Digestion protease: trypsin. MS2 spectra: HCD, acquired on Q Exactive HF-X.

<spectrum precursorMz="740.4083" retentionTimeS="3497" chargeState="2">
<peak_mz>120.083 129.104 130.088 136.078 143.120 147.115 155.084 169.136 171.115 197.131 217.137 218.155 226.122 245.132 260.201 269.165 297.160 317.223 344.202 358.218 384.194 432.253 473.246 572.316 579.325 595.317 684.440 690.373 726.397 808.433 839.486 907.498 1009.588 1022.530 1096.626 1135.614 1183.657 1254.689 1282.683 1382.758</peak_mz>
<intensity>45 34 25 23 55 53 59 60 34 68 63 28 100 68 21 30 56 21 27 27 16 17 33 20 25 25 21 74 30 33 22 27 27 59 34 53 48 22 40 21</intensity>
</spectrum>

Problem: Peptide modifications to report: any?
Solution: No modifications to list.

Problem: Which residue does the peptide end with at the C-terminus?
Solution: K, that is, lysine.

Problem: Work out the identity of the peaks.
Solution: 147.115 y1; 260.201 y2; 579.325 y5; 726.397 y6; 839.486 y7; 1009.588 y9; 1096.626 y10; 1183.657 y11; 1254.689 y12; 1382.758 y14; 155.084 b2; 226.122 b3; 297.160 b4; 384.194 b5; 129.104 y1-H2O; 130.088 y1-NH3; 269.165 a4; 120.083 imm. F

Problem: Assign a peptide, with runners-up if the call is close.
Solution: PGAASSGLLFSTMLK
Match probability: 0.99
Probably co-isolated: VPFLDVNVYDVAK/2 at m/z 739.90, with 197.131 b2; 218.155 y2; 317.223 y3; 344.202 b3; 432.253 y4; 572.316 b5; 595.317 y5; 808.433 y7; 907.498 y8; 1022.530 y9; 1135.614 y10; 1282.683 y11